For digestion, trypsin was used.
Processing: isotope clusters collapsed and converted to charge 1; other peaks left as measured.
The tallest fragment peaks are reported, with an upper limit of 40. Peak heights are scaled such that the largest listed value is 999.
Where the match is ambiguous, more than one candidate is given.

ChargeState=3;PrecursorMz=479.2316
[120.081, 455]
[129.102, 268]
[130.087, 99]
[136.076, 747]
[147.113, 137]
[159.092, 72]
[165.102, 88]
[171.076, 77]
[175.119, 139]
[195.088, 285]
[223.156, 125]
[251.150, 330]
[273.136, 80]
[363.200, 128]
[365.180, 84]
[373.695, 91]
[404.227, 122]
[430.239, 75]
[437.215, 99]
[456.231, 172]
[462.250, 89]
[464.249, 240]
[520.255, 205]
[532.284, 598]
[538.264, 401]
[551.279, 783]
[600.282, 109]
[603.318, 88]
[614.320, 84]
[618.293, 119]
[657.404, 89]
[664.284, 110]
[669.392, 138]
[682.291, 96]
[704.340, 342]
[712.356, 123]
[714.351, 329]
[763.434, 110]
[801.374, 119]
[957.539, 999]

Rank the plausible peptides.
HIGETPSYSTTSR (prob. 99%)

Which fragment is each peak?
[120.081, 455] unassigned
[129.102, 268] unassigned
[130.087, 99] unassigned
[136.076, 747] Y immonium
[147.113, 137] unassigned
[159.092, 72] unassigned
[165.102, 88] unassigned
[171.076, 77] unassigned
[175.119, 139] y1
[195.088, 285] unassigned
[223.156, 125] a2
[251.150, 330] b2
[273.136, 80] unassigned
[363.200, 128] y3
[365.180, 84] unassigned
[373.695, 91] unassigned
[404.227, 122] unassigned
[430.239, 75] unassigned
[437.215, 99] b4
[456.231, 172] unassigned
[462.250, 89] unassigned
[464.249, 240] y4
[520.255, 205] b5-H2O
[532.284, 598] unassigned
[538.264, 401] b5
[551.279, 783] y5
[600.282, 109] unassigned
[603.318, 88] unassigned
[614.320, 84] unassigned
[618.293, 119] unassigned
[657.404, 89] unassigned
[664.284, 110] unassigned
[669.392, 138] unassigned
[682.291, 96] unassigned
[704.340, 342] b7-H2O
[712.356, 123] unassigned
[714.351, 329] y6
[763.434, 110] unassigned
[801.374, 119] y7
[957.539, 999] unassigned

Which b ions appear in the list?
b2, b4 and b5.

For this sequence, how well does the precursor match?
The deviation from the calculated m/z of 479.2319 is -0.7 ppm.

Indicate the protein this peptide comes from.
Uncharacterized protein LOC113495034 (LOC113495034, A0A7E5VMI8, Trichoplusia ni), residues 586 to 598.